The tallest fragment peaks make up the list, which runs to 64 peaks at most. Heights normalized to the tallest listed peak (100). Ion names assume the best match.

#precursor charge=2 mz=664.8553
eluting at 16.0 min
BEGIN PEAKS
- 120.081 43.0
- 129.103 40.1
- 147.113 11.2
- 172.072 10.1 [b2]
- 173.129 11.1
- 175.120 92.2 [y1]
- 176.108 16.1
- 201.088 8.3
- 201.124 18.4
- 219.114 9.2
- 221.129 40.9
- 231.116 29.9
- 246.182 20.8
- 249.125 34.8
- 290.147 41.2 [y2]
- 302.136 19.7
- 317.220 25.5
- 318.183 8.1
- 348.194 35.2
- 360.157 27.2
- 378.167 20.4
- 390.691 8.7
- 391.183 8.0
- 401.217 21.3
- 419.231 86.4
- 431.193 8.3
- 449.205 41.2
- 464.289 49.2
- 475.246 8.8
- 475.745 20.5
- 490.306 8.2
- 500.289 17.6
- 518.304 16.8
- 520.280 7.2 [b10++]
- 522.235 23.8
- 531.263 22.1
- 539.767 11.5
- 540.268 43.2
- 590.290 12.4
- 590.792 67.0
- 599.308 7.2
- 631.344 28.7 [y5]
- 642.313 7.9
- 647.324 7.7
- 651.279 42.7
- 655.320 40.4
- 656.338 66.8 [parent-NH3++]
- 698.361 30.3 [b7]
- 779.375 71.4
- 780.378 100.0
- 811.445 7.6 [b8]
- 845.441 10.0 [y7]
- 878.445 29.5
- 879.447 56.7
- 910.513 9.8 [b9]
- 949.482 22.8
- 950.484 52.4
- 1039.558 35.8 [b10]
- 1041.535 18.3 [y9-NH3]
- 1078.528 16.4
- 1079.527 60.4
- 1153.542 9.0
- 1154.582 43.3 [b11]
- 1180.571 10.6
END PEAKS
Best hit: NGVGRVDIVEDR
Reliability: 99%
PTMs: none; Molecular formula: C54H93N19O20; Explained intensity: 22%; Protein: Argininosuccinate synthase (argG, P61527); Protein positions: 251-262; Species: Methanococcus maripaludis; Order not shown by the fragments: N1-G2, V3-R5, V6-D7
Likely co-fragmented peptide: FTEAVKEMTDR (2+, m/z 663.83): 249.125 is b2, 378.167 is b3, 449.205 is b4, 522.235 is y4, 651.279 is y5, 779.375 is y6, 878.445 is y7, 949.482 is y8, 1078.528 is y9

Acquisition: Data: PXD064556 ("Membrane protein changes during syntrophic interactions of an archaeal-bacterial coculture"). The study's record names Nitratidesulfovibrio vulgaris str. Hildenborough and Methanococcus maripaludis S2. Stationary-phase cells pelleted, washed, sonicated in Tris; 100 µg protein reduced, alkylated and trypsin-digested by protein aggregation capture; peptides analysed by EASY nanoLC1000 with Orbitrap Exploris 480 MS/MS, label-free. The sample: material: whole cells; medium: CCMA medium, anaerobic, 37 °C; time: stationary phase. The peptides result from digestion with trypsin. Acquisition details: instrument Orbitrap Exploris 480, fragmentation HCD.